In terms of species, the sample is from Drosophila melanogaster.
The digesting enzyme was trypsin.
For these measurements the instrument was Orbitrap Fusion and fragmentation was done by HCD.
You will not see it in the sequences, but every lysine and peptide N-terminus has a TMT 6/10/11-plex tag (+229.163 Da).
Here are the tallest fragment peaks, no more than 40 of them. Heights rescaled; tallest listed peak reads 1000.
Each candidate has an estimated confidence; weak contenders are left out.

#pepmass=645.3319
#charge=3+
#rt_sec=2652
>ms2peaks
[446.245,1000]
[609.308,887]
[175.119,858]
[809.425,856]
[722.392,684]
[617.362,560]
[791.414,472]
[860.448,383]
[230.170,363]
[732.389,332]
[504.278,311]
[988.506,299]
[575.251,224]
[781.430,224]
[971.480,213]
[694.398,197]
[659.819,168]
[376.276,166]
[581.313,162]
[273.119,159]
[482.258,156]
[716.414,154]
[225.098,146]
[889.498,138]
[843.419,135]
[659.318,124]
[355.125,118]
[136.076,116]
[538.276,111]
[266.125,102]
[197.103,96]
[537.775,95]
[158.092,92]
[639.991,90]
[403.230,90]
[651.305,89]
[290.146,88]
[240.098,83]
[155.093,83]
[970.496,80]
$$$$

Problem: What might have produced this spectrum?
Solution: TDYLSHQQDITIDR 99%

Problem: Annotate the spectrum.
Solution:
mz,ion
175.119,y(1) +R
290.146,y(2) +D
403.230,y(3) +I
504.278,y(4) +T
617.362,y(5) +I
732.389,y(6) +D
860.448,y(7) +Q
988.506,y(8) +Q
446.245,b(2) +TD
609.308,b(3) +Y
722.392,b(4) +L
809.425,b(5) +S
537.775,b(7) 2+ +HQ
659.318,b(9) 2+ +QD
158.092,y(1)-NH3
273.119,y(2)-NH3
843.419,y(7)-NH3
970.496,y(8)-H2O
971.480,y(8)-NH3
791.414,b(5)-H2O
581.313,a(3)
694.398,a(4)
781.430,a(5)
197.103,internal SH-CO
225.098,internal SH
266.125,internal HQ
136.076,immonium Y
230.170,tag ion
538.276,b(7) 2+ M+1
659.819,b(9) 2+ M+1

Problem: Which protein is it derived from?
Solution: Uncharacterized protein, isoform M (CG8154, M9PF57), residues 111 to 124; it is shared, with other genes numbering 1.

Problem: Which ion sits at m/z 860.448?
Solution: m/z 860.448 is due to y(7), that is, the last 7 residues (QDITIDR), charge 1+.

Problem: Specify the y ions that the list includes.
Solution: y1, y2, y3, y4, y5, y6, y7 and y8.